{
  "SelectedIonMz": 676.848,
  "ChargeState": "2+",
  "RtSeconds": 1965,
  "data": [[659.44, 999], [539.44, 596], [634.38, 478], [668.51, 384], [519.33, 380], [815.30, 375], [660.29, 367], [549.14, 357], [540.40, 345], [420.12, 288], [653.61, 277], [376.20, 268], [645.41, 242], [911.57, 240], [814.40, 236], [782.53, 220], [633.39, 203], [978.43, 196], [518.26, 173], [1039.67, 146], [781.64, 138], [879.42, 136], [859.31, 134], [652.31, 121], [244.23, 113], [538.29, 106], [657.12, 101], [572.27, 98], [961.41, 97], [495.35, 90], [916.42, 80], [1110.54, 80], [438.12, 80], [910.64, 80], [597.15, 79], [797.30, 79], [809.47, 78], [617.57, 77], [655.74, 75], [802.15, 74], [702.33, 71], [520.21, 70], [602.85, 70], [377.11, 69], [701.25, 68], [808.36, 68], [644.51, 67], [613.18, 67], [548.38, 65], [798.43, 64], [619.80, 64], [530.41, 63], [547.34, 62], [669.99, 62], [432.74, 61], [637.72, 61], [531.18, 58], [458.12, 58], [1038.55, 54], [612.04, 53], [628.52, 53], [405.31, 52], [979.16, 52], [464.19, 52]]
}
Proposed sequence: NEAQEEIYK[TMT6plex] (99%)
Modifications: a TMT 6/10/11-plex tag on K9; Cleavages seen: 7 of 8; Protein's organism: Homo sapiens; Observed mass: 1351.681 Da
Annotation:
539.44 y2
634.38 y3-H2O
376.20 y1
814.40 b7
781.64 y4
652.31 y3
244.23 b2
572.27 b5
910.64 y5
797.30 b7-NH3
377.11 y1 iso1
701.25 b6
1038.55 y6

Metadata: The specimen is from Homo sapiens. Recorded for this sample: fraction: 2. The sample was digested using trypsin. Spectra were acquired by CID fragmentation; the instrument was Orbitrap Fusion Lumos. Fragment masses are of low resolution, good to about 0.5 m/z.